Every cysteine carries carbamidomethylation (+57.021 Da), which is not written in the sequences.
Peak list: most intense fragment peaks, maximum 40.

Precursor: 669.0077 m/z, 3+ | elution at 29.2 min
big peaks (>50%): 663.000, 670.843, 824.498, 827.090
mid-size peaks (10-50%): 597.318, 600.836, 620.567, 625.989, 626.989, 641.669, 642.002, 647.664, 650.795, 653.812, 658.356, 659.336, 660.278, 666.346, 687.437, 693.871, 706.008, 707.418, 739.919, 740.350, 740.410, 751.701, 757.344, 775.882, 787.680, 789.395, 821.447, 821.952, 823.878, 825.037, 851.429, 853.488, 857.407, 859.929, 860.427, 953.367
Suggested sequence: ESM(+15.99)YSDKNPLHLTNVLK
Conf.: fairly confident
Modifications: oxidation on M3
Elemental formula: C87H141N23O29S
Error: +1.3 ppm
Explained intensity: 27%
Cleavages seen: 6 of 16
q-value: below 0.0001
Neutral mass: 2004.001 Da
Order taken from the database: S2-M3, S5-L10, L12-N14, V15-K17
Annotation:
625.99	y16+++
663.00	precursor-H2O+++
687.44	y6
739.92	y13++
821.45	y14++
821.95	y14++ isotope
823.88	b14++
824.50	y7
953.37	b8-H2O

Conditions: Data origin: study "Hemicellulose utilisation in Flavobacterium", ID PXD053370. The biological material was derived from Flavobacterium sp. F52. The sample: strain: DSM2064 (UW101); material: whole cells; medium: minimal A medium with xyloglucan. Digested with trypsin. MS instrument: Orbitrap Fusion.